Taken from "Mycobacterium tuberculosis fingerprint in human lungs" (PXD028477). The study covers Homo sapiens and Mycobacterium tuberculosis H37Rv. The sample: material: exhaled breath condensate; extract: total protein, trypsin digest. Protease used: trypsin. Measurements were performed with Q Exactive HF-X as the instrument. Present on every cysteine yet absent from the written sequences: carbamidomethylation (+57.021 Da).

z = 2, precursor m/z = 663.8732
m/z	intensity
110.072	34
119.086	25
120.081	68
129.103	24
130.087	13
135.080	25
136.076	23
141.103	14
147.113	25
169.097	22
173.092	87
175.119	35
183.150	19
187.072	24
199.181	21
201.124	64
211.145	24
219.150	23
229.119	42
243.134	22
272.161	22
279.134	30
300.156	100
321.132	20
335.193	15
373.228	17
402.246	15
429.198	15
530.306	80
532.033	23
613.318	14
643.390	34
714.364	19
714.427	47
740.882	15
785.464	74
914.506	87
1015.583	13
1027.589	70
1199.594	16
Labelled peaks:
175.119: y(1) +R
402.246: y(4) +GGI
530.306: y(6) +GA
643.390: y(7) +L
714.427: y(8) +A
785.464: y(9) +A
914.506: y(10) +E
1027.589: y(11) +I
187.072: b(2) +DA
300.156: b(3) +I
613.318: b(6) +IEA
272.161: a(3)
243.134: int(IE)
Interpretation: DAIIEAALGAGGIR - 99%
Modifications: none; Matched intensity: 46%; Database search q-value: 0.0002; Observed mass: 1325.732 Da